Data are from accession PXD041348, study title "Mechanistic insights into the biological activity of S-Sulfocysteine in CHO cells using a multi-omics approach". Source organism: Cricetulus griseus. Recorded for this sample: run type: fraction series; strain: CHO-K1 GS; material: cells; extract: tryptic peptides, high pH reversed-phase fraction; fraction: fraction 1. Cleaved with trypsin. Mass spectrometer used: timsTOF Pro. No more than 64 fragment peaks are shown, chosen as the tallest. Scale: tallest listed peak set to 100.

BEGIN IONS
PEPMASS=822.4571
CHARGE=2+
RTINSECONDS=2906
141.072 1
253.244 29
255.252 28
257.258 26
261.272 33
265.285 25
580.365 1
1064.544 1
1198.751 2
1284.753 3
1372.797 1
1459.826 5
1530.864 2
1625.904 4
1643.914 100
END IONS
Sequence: [Acetyl]-AASSSGEK[TMTpro]EK[TMTpro]
Probability: 0.90
Elemental formula: C57[13C]14H120N14[15N]4O25 | Monoisotopic mass: 1642.9023 Da | Precursor error: -1.6 ppm | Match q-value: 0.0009 | Protein's organism: Cricetulus griseus | Order not shown by the fragments: S4-K8, E9-K10
Fragment matches: 580.365: y2+ | 1372.797: y7+ | 1459.826: y8+ | 1530.864: y9+ | 1643.914: p+